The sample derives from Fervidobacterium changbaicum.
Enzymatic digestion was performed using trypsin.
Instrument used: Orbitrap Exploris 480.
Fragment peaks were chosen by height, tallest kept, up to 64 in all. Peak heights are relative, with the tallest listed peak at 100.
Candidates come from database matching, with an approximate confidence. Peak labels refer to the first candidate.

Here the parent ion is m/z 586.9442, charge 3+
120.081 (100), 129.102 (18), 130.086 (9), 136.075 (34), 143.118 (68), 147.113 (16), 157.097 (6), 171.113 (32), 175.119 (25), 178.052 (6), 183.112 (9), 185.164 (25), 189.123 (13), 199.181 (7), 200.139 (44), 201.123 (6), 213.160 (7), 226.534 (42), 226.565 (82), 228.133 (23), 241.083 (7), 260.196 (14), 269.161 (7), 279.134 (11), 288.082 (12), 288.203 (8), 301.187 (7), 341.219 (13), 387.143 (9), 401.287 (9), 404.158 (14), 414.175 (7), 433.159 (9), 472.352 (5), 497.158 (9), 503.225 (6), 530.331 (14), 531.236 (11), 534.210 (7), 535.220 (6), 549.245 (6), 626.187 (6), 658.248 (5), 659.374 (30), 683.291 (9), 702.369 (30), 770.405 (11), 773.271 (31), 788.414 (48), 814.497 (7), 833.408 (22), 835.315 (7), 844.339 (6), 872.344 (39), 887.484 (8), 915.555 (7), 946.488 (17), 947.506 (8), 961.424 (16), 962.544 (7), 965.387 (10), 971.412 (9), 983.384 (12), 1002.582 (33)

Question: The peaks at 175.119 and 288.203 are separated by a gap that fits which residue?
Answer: Measured gap 113.084 versus residue mass 113.084: a match to leucine or isoleucine (L/I).

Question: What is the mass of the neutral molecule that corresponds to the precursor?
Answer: It is 1757.811 Da, since (m/z − 1.00728) × 3 gives that value.

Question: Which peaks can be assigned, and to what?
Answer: 175.119 is y1; 288.203 is y2; 401.287 is y3; 530.331 is y4; 659.374 is y5; 788.414 is y6; 887.484 is y7; 414.175 is b3; 658.248 is b5; 773.271 is b6; 387.143 is b6++; 872.344 is b7; 971.412 is b8; 770.405 is y6-H2O; 120.081 is imm(F)

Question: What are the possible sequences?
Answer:
- FEHDEDVVEEELLR: 99%

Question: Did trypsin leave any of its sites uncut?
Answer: No, none.